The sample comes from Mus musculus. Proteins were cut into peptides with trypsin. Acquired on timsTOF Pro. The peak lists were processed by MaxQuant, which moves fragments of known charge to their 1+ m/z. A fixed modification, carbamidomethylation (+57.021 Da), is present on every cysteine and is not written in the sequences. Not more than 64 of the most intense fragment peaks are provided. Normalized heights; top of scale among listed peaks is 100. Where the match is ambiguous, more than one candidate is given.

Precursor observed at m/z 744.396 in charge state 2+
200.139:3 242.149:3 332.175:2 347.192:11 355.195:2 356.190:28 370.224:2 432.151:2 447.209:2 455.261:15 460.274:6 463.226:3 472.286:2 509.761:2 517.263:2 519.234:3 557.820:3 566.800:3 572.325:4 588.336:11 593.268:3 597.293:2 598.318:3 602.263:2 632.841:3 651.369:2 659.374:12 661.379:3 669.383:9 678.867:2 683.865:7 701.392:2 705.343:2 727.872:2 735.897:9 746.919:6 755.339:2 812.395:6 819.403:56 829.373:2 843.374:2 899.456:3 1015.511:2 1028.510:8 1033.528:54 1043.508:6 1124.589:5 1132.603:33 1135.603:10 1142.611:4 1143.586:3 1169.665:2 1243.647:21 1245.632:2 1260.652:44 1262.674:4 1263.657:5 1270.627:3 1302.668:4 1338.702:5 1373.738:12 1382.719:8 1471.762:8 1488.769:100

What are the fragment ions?
347.192 (y3) | 460.274 (y4) | 588.336 (y5) | 659.374 (y6) | 819.403 (y7) | 1033.528 (y8) | 517.263 (y8²⁺) | 1132.603 (y9) | 566.800 (y9²⁺) | 1260.652 (y10) | 1373.738 (y11) | 356.190 (b3) | 455.261 (b4) | 669.383 (b5) | 1028.510 (b8) | 1270.627 (b10) | 1015.511 (y8-H2O) | 1243.647 (y10-NH3) | 678.867 (y11-NH3²⁺) | 651.369 (b5-H2O) | 812.395 (b6-NH3) | 1124.589 (b9-NH3) | 200.139 (a2) | 735.897 (prec-NH3²⁺) | 242.149 (internal LQ)

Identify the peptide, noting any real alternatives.
NLQVK[+86.0368]CAQIEAK
Match probability: 90%

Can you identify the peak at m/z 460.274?
Ion: y4. m/z: 460.274. Corresponds to the last 4 residues (IEAK), charge 1+.

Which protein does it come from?
Nucleosome assembly protein 1-like 1 (Nap1l1, P28656), residues 83 to 94.

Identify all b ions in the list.
b3, b4, b5, b8 and b10.